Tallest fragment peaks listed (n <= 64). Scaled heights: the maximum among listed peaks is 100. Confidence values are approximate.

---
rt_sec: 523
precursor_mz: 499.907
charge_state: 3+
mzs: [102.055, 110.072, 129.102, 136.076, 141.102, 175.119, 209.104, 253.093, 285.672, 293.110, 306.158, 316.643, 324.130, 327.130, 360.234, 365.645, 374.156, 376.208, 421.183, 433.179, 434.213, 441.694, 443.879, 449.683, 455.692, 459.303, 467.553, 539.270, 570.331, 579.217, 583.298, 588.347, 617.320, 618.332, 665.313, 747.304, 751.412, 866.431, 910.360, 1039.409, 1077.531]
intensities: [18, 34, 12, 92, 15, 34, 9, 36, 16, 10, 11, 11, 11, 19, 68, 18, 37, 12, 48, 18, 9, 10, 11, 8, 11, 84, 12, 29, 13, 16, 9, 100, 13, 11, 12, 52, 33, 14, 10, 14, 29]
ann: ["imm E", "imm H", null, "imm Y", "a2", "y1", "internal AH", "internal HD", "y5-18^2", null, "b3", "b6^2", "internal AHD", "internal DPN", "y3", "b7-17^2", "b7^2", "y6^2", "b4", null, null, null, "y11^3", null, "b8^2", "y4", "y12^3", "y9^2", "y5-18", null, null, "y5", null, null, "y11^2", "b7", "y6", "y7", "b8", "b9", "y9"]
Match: PAHDPNDYEVGKR 99%
Modified residues: none
Calculated mass: 1496.7008 Da
Share of listed intensity explained: 89%
Backbone bonds with an ion: 10 of 12
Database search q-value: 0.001
Measured neutral mass: 1496.699 Da
Peptide ends: one end was not made by the enzyme

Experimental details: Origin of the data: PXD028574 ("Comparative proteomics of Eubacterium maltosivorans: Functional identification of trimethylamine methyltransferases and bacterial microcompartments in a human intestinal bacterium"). The sample derives from Eubacterium maltosivorans. Conditions of this sample: material: cells; medium: basal medium with 2.5 g/L peptone and 2.5 g/L yeast extract; time: late exponential phase. The proteins had been digested by trypsin. MS2 spectra: HCD, acquired on Orbitrap Exploris 480.